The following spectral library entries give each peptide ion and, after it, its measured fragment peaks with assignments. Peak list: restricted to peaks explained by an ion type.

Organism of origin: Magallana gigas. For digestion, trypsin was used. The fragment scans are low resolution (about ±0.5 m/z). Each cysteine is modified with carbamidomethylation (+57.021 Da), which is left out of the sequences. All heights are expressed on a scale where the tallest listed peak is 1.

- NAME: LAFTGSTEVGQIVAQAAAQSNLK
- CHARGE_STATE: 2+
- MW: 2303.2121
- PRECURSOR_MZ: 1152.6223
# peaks
461.3	0.20 (y4)
589.3	0.20 (y5)
660.4	0.43 (y6)
731.4	0.34 (y7)
802.5	0.50 (y8)
807.4	0.15 (b8)
888.5	0.24 (b9-H2O)
906.4	0.29 (b9)
930.5	0.46 (y9)
931.5	0.17 (y9 isotope)
1001.5	1.00 (y10)
1002.5	0.62 (y10 isotope)
1060.7	0.19 (y21++)
1073.5	0.15 (b11-H2O)
1091.5	0.22 (b11)
1100.5	0.78 (y11)
1101.5	0.44 (y11 isotope)
1186.5	0.17 (b12-H2O)
1204.6	0.29 (b12)
1205.6	0.15 (b12 isotope)
1213.6	0.28 (y12)
1214.7	0.17 (y12 isotope)
1285.6	0.22 (b13-H2O)
1286.7	0.15 (b13-H2O isotope)
1303.7	0.33 (b13)
1304.6	0.18 (b13 isotope)
1341.8	0.18 (y13)
1342.8	0.16 (y13 isotope)
1398.7	0.98 (y14)
1399.7	0.75 (y14 isotope)
1497.8	0.40 (y15)
1498.9	0.23 (y15 isotope)
1573.8	0.24 (b16)
1574.8	0.16 (b16 isotope)
1626.9	0.21 (y16)
1627.9	0.15 (y16 isotope)
1644.8	0.36 (b17)
1645.9	0.27 (b17 isotope)
END
Confidence in the match: good

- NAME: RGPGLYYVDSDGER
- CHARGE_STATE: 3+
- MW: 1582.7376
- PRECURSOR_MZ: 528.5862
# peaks
361.3	0.08 (y3)
380.3	0.08 (y7-H2O++)
389.3	0.17 (y7++)
404.3	0.64 (b7++)
453.9	1.00 (b8++)
470.7	0.17 (y8++)
476.1	0.10 (y4)
481.3	0.11 (b5)
482.3	0.03 (b5 isotope)
511.3	0.49 (b9++)
554.9	0.14 (b10++)
563.2	0.24 (y5)
564.2	0.07 (y5 isotope)
612.4	0.21 (b11++)
644.3	0.25 (b6)
645.3	0.08 (b6 isotope)
660.2	0.13 (y6-H2O)
678.2	0.81 (y6)
679.2	0.18 (y6 isotope)
705.5	0.11 (b13++ or y13-H2O++)
759.3	0.06 (y7-H2O)
777.3	0.19 (y7)
778.3	0.06 (y7 isotope)
807.4	0.36 (b7)
808.4	0.13 (b7 isotope)
906.5	0.04 (b8)
940.3	0.03 (y8)
END
Confidence in the match: firm